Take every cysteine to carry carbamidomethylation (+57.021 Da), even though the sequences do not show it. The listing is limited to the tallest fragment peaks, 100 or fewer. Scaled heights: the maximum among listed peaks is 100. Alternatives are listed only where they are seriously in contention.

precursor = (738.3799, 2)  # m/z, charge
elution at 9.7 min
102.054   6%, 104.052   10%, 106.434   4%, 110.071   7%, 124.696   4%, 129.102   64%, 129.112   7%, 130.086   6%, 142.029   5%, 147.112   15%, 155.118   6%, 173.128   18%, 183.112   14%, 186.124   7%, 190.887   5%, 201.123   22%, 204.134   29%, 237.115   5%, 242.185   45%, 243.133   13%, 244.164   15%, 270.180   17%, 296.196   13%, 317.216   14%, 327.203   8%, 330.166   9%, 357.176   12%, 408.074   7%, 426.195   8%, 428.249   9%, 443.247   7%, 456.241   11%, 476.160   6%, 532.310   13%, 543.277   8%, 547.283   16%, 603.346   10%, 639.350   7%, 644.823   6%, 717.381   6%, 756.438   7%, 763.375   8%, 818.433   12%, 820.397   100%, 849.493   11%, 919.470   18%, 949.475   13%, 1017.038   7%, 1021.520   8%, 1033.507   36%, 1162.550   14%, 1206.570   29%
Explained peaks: y1 +K 147.11, y2 +G 204.13, y3 +I 317.22, y5 +SQ 532.31, y6 +A 603.35, y7 +C 763.38, y8 +G 820.40, y9 +V 919.47, y10 +N 1033.51, y11 +E 1162.55, b2 +IS 201.12, b4 +LE 443.25, y1-18 129.10, y1-17 130.09, y2-18 186.12, y4-17 428.25, b2-18 183.11, b3-18 296.20, a2 173.13, internal-LE 243.13, internal-SLE 330.17, internal-LEN 357.18, internal-LENV 456.24, immonium E 102.05
Candidates, best first: {"ISLENVGCASQIGK": "firm"}
Monoisotopic mass: 1474.7450 Da; Intensity explained: 62%; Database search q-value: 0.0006

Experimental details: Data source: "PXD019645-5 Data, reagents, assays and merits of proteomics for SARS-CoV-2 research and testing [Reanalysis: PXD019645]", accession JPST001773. The proteins were cleaved with trypsin. Analysis was carried out on Orbitrap Fusion Lumos.